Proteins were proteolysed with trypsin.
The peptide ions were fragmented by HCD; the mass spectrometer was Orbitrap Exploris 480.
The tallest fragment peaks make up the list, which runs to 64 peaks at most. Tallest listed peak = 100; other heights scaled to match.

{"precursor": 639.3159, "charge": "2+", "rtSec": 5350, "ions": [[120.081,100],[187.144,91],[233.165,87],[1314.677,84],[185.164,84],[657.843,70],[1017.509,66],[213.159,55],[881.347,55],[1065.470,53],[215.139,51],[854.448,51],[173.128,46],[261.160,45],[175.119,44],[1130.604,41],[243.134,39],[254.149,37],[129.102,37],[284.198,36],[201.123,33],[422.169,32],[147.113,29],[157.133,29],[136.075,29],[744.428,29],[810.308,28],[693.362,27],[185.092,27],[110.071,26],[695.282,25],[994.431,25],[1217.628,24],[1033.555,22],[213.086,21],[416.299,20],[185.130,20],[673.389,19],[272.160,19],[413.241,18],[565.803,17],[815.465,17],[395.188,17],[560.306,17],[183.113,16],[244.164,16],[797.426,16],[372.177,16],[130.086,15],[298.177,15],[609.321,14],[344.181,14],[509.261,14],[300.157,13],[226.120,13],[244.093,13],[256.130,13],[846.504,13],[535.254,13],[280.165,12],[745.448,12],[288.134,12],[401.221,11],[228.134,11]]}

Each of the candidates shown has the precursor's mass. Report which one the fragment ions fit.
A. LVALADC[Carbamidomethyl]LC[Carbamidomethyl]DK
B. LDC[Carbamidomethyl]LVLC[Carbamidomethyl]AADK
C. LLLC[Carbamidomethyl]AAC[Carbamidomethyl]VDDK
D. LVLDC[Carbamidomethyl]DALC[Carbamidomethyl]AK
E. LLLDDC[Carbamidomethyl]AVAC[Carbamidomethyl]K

The answer is A, LVALADC[Carbamidomethyl]LC[Carbamidomethyl]DK. b and y ions that find a matching peak: 10 for A, 1 for B, 1 for C, 3 for D and 1 for E.

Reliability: 99%
Fragment matches:
mz,ion
185.16,a2
213.16,b2
881.35,y7
1065.47,y9
129.10,y1-H2O
284.20,b3
422.17,y3
147.11,y1
810.31,y6
695.28,y5
994.43,y8
130.09,y1-NH3
300.16,LAD internal
535.25,y4
Likely co-fragmented peptide: IFASIAPSIYGHEDIKR, charge 3, m/z 639.68; its peaks: y1 175.12, b2 261.16, y3 416.30, y6 797.43, y7 854.45, y8 1017.51, y10 1217.63, y11 1314.68